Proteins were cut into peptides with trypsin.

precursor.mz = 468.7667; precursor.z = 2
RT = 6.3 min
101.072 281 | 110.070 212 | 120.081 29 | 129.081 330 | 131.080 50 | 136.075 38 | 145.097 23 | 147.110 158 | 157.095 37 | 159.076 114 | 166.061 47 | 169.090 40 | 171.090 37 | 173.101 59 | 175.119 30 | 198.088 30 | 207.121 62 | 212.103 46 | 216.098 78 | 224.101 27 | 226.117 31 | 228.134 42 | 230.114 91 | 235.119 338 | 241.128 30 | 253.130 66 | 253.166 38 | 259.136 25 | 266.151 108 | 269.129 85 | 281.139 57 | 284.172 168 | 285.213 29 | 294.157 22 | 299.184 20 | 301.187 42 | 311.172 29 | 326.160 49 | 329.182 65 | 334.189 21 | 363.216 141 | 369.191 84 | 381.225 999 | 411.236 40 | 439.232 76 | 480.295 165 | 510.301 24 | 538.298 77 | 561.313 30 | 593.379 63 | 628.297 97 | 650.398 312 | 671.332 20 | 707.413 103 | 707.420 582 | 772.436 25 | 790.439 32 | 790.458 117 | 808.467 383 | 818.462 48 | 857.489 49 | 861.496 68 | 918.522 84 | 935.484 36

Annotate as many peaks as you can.
y2 +HK (284.172), y3 +P (381.225), y4 +V (480.295), y5 +L (593.379), y6 +G (650.398), y7 +G (707.420), y8 +T (808.467), b3 +GAT (230.114), y3-H2O (363.216), y8-H2O (790.458), y9-H2O (861.496), b3-H2O (212.103), b6-H2O (439.232), b7-H2O (538.298), a2 (101.072), int TG-CO (131.080), int TG (159.076), int TGG-H2O (198.088), int TGG (216.098), int GGL (228.134), int PH (235.119), int TGGL (329.182), int VPH (334.189), imm(H) (110.070)

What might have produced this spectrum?
GATGGLVPHK
Confidence: almost certain, 99%

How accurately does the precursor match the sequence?
By calculation the m/z is 468.7667, which means an error of 0.0 ppm.

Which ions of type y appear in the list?
y2, y3, y4, y5, y6, y7 and y8.

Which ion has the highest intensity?
m/z 381.225, ion y3, the last 3 residues (PHK), charge 1+.